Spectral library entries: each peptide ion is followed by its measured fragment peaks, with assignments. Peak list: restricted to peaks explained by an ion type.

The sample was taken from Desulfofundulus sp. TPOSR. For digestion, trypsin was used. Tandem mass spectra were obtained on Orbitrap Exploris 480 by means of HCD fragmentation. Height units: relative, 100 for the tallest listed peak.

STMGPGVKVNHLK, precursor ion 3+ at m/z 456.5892
104.053: 31% = M immonium
110.072: 16% = H immonium
129.103: 33% = y1-18
130.087: 11% = y1-17
147.114: 21% = y1
157.098: 7% = int. GV
161.093: 59% = a2
171.078: 8% = b2-18
189.088: 39% = b2
260.198: 17% = y2
311.174: 8% = int. GPGV
450.917: 11% = p-17^3
496.308: 49% = y9^2
511.301: 10% = y4
516.311: 10% = y10-17^2
524.819: 100% = y10^2
581.825: 11% = y11-17^2
590.340: 76% = y11^2
610.370: 11% = y5
640.863: 8% = y12^2
641.369: 10% = y12^2 isotope
738.466: 23% = y6
894.555: 15% = y8
1048.626: 6% = y10
Estimated probability: 0.99